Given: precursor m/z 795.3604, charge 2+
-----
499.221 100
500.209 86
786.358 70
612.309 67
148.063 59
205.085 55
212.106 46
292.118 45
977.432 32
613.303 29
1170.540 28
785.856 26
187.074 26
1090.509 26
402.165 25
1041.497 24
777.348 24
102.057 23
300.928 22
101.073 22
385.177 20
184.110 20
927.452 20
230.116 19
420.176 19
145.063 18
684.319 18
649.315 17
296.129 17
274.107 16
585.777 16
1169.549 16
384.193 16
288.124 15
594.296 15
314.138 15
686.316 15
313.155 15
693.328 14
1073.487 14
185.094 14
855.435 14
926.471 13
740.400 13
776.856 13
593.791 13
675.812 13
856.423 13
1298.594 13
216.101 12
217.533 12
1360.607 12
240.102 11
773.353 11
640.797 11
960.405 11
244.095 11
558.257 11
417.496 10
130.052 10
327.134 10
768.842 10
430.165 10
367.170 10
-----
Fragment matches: 148.063 y1 +E, 205.085 y2 +G, 292.118 y3 +S, 420.176 y4 +Q, 977.432 y9, 1090.509 y10 +I, 314.138 b3 +[-17.0265]-QTT, 385.177 b4 +A, 500.209 b5 +D, 856.423 b8 +IKD, 927.452 b9 +A, 1041.497 b10 +N, 1170.540 b11 +E, 585.777 b11^2+, 1298.594 b12 +Q, 693.328 b13^2+ +S, 130.052 y1-H2O, 187.074 y2-H2O, 274.107 y3-H2O, 402.165 y4-H2O, 960.405 y9-NH3, 1073.487 y10-NH3, 1360.607 y13-NH3, 296.129 b3-H2O, 367.170 b4-H2O, 640.797 b12-H2O^2+, 684.319 b13-H2O^2+, 185.094 a2, 786.358 prec-H2O^2+, 145.063 int. SG, 216.101 int. QS, 244.095 int. NE, 288.124 int. TAD, 430.165 int. DANE, 101.073 Imm-Q, 102.057 Imm-E
Candidate sequences:
1. [-17.0265]-QTTADIKDANEQSGE [0.99]
Modified residues: cyclisation to pyroglutamate on the N-terminus; Chemical formula: C63H100N18O30; Calculated mass: 1588.6853 Da; Error: +13.2 ppm; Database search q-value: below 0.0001; Residues the ladder does not order: Q1-T3, K7-D8

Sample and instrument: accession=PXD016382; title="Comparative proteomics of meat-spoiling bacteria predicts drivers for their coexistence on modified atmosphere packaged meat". Peptides were generated by digestion with trypsin. Run on Q Exactive HF-X, fragmented with HCD.